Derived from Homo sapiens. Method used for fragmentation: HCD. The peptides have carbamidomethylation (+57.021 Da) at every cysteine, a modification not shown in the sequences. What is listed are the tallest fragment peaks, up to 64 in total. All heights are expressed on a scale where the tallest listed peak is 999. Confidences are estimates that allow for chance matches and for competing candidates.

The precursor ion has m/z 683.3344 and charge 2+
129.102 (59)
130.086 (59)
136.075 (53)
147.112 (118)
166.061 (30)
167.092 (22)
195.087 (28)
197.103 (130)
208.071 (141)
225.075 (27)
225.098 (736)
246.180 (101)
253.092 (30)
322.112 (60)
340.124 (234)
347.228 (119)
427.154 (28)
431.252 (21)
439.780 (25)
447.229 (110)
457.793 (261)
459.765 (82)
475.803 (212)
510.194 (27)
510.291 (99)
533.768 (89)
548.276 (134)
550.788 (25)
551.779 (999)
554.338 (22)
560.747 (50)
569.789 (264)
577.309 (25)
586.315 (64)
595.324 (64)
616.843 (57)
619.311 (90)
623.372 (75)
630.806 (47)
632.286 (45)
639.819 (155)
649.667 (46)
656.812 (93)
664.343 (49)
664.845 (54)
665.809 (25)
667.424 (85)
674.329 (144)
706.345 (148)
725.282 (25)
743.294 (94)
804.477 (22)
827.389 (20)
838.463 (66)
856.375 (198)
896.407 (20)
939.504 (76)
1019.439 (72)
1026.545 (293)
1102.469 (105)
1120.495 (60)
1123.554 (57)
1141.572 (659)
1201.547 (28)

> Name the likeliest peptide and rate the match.
SHDSTSQLYTVK [very strong, 99%]

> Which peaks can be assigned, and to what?
129.102 is y1-H2O+, 130.086 is y1-NH3+, 136.075 is Imm-Y, 147.112 is y1+, 197.103 is a2+, 225.098 is b2+, 246.180 is y2+, 253.092 is int HD, 322.112 is b3-H2O+, 340.124 is b3+, 347.228 is y3+, 427.154 is b4+, 510.194 is b5-H2O+, 510.291 is y4+, 560.747 is b10++, 623.372 is y5+, 630.806 is y11-H2O++, 639.819 is y11++, 674.329 is parent-H2O++, 725.282 is b7-H2O+, 743.294 is b7+, 838.463 is y7+, 856.375 is b8+, 939.504 is y8+, 1019.439 is b9+, 1026.545 is y9+, 1102.469 is b10-H2O+, 1120.495 is b10+, 1123.554 is y10-H2O+, 1141.572 is y10+, 1201.547 is b11-H2O+